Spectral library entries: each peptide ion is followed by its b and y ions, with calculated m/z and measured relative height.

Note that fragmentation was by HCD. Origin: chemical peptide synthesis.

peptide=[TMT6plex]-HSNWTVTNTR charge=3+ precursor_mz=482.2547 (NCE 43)
175.119	51	y1
184.118	26	b1²⁺
227.634	14	b2²⁺
276.167	14	y2
284.656	26	b3²⁺
367.229	96	b1
377.695	4	b4²⁺
390.210	25	y3
454.261	51	b2
491.257	100	y4
568.304	82	b3
590.326	82	y5
691.373	61	y6
754.383	5	b4
877.453	5	y7

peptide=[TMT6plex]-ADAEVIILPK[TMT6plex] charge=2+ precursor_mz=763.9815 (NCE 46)
301.207	12	b1
376.276	18	y1
416.234	57	b2
473.328	49	y2
487.271	23	b3
586.413	5	y3
616.314	100	b4
699.497	1	y4
715.382	62	b5
828.466	25	b6
941.551	4	b7

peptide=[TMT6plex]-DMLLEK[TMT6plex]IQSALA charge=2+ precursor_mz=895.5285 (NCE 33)
203.139	4	y2
345.197	33	b1
476.238	23	b2
489.267	2	y5
589.322	27	b3
594.857	48	b6²⁺
651.399	43	b7²⁺
702.406	18	b4
715.428	74	b8²⁺
758.944	79	b9²⁺
794.463	100	b10²⁺
831.448	20	b5
851.005	70	b11²⁺
959.609	11	y7
1088.651	9	y8
1188.706	5	b6
1201.735	9	y9
1301.790	3	b7
1314.819	4	y10
1429.849	2	b8
1445.860	4	y11

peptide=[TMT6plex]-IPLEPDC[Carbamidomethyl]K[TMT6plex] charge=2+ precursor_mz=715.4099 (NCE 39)
343.254	100	b1
374.697	4	y4²⁺
376.276	21	y1
440.307	5	b2
536.306	47	y2
544.286	4	y7²⁺
553.391	6	b3
651.333	6	y3
682.434	15	b4
748.386	86	y4
877.429	13	y5
894.513	5	b6
990.513	4	y6
1087.566	73	y7

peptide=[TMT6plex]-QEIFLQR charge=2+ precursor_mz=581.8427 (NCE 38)
175.119	91	y1
303.178	9	y2
358.229	30	b1
416.262	9	y3
487.271	70	b2
563.330	13	y4
600.355	78	b3
676.414	26	y5
747.424	100	b4
805.457	26	y6
860.508	39	b5
988.567	17	b6

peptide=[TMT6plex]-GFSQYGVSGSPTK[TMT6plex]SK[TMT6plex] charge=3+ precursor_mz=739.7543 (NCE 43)
287.192	100	b1
376.276	59	y1
410.786	7	y3²⁺
434.260	71	b2
461.310	4	y4²⁺
463.308	63	y2
509.837	35	y5²⁺
521.292	66	b3
553.353	8	y6²⁺
581.863	7	y7²⁺
625.379	13	y8²⁺
649.351	100	b4
703.424	5	y10²⁺
784.956	3	y11²⁺
812.414	25	b5
820.566	11	y3
869.435	55	b6
892.501	4	y13²⁺
921.613	6	y4
968.504	13	b7
1018.666	19	y5
1055.536	6	b8
1105.698	3	y6
1112.557	5	b9
1162.720	4	y7
1199.589	6	b10
1249.752	10	y8

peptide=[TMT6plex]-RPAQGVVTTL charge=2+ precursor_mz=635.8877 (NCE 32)
132.102	8	y1
233.150	53	y2
334.197	12	y3
370.224	11	b5²⁺
386.271	19	b1
419.758	48	b6²⁺
433.266	2	y4
469.293	89	b7²⁺
519.817	100	b8²⁺
554.361	3	b3
570.340	69	b9²⁺
682.420	3	b4
739.441	3	b5
838.510	18	b6
885.504	2	y9
937.578	23	b7
1038.626	11	b8
1139.673	2	b9

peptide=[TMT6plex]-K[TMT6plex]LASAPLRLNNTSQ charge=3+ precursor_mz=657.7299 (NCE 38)
147.076	68	y1
234.108	49	y2
294.218	67	b1²⁺
335.156	5	y3
350.760	66	b2²⁺
386.278	97	b3²⁺
429.794	91	b4²⁺
465.313	100	b5²⁺
513.839	12	b6²⁺
570.381	36	b7²⁺
587.428	26	b1
648.432	12	b8²⁺
700.512	4	b2
704.974	4	b9²⁺
761.995	10	b10²⁺
771.549	8	b3
819.017	18	b11²⁺
832.427	4	y7
858.581	9	b4
869.541	12	b12²⁺
913.057	11	b13²⁺
929.618	14	b5
945.511	3	y8
1042.564	42	y9
1113.601	14	y10
1139.755	3	b7
1200.633	29	y11
1271.670	17	y12
1384.754	11	y13

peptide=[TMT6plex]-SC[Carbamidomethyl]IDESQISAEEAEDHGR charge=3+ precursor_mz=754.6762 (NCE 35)
175.119	15	y1
185.103	1	y3²⁺
232.140	11	y2
317.202	6	b1
342.657	2	y6²⁺
369.199	100	y3
407.178	2	y7²⁺
471.699	2	y8²⁺
477.233	38	b2
484.226	16	y4
507.218	3	y9²⁺
550.734	2	y10²⁺
590.317	45	b3
613.269	11	y5
684.306	29	y6
705.344	89	b4
813.349	25	y7
834.386	66	b5
921.419	38	b6
942.391	25	y8
1013.428	28	y9
1049.477	55	b7
1100.460	68	y10
1162.561	5	b8
1213.544	16	y11
1249.593	3	b9
1341.603	1	y12

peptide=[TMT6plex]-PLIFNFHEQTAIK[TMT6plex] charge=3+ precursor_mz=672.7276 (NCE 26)
376.276	46	y1
440.307	4	b2
459.777	1	y6²⁺
489.360	45	y2
528.306	26	y7²⁺
549.819	57	b7²⁺
553.391	8	b3
560.397	45	y3
601.840	7	y8²⁺
614.340	100	b8²⁺
658.862	4	y9²⁺
661.445	52	y4
678.369	79	b9²⁺
700.460	5	b4
728.893	36	b10²⁺
732.396	6	y10²⁺
764.411	25	b11²⁺
789.503	39	y5
814.502	16	b5
820.954	12	b12²⁺
845.480	2	y12²⁺
918.546	28	y6
961.571	25	b6
1055.605	3	y7
1098.630	6	b7